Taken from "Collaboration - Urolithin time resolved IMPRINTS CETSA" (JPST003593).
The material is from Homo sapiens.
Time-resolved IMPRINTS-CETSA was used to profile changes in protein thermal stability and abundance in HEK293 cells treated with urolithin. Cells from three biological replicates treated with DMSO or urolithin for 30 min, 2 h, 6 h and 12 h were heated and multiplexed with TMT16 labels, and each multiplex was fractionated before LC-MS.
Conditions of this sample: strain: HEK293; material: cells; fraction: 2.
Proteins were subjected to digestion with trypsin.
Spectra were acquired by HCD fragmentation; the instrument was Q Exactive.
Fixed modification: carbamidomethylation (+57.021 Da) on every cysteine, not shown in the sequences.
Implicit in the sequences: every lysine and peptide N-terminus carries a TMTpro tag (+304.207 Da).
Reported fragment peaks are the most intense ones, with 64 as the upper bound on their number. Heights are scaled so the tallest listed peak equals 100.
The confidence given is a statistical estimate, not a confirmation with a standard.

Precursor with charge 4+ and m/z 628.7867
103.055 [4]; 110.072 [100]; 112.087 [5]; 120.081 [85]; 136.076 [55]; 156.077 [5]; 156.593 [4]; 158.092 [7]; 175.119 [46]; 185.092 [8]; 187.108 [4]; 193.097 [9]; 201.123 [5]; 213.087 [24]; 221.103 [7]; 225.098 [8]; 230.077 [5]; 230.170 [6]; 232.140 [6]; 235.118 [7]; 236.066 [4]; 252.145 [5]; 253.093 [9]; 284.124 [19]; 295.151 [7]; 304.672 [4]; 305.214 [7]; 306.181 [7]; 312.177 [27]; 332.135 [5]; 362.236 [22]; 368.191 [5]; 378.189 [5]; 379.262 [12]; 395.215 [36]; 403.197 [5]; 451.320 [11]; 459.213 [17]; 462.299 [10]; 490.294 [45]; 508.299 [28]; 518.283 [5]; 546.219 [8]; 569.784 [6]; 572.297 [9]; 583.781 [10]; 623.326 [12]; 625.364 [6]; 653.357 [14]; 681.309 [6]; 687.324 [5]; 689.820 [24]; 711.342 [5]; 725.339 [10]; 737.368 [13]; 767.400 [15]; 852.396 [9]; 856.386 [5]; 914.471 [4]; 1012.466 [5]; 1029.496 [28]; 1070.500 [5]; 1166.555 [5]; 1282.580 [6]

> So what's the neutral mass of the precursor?
2511.118 Da [(m/z − 1.00728) × 4].

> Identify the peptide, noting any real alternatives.
GQYNFDHPDAFDNDLM[Oxidation]HR (confidence 0.99)

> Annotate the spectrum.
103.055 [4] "unknown"; 110.072 [100] "imm H"; 112.087 [5] "imm R-NH3"; 120.081 [85] "imm F"; 136.076 [55] "imm Y"; 156.077 [5] "unknown"; 156.593 [4] "y2²⁺"; 158.092 [7] "y1-NH3"; 175.119 [46] "y1"; 185.092 [8] "internal PD-CO"; 187.108 [4] "unknown"; 193.097 [9] "unknown"; 201.123 [5] "unknown"; 213.087 [24] "internal PD"; 221.103 [7] "unknown"; 225.098 [8] "internal DH-CO"; 230.077 [5] "internal DN"; 230.170 [6] "unknown"; 232.140 [6] "unknown"; 235.118 [7] "internal HP"; 236.066 [4] "unknown"; 252.145 [5] "unknown"; 253.093 [9] "internal DH"; 284.124 [19] "internal PDA"; 295.151 [7] "y2-NH3"; 304.672 [4] "unknown"; 305.214 [7] "tag ion"; 306.181 [7] "unknown"; 312.177 [27] "y2"; 332.135 [5] "unknown"; 362.236 [22] "b1"; 368.191 [5] "unknown"; 378.189 [5] "unknown"; 379.262 [12] "unknown"; 395.215 [36] "y3-CH4SO"; 403.197 [5] "unknown"; 451.320 [11] "unknown"; 459.213 [17] "y3"; 462.299 [10] "a2"; 490.294 [45] "b2"; 508.299 [28] "y4-CH4SO"; 518.283 [5] "unknown"; 546.219 [8] "internal PDAFD"; 569.784 [6] "unknown"; 572.297 [9] "y4"; 583.781 [10] "b7²⁺"; 623.326 [12] "y5-CH4SO"; 625.364 [6] "a3"; 653.357 [14] "b3"; 681.309 [6] "b9-NH3²⁺"; 687.324 [5] "y5"; 689.820 [24] "b9²⁺"; 711.342 [5] "unknown"; 725.339 [10] "b10²⁺"; 737.368 [13] "y6-CH4SO"; 767.400 [15] "b4"; 852.396 [9] "y7-CH4SO"; 856.386 [5] "b12²⁺"; 914.471 [4] "b5"; 1012.466 [5] "b6-NH3"; 1029.496 [28] "b6"; 1070.500 [5] "y9-CH4SO"; 1166.555 [5] "b7"; 1282.580 [6] "y11-CH4SO"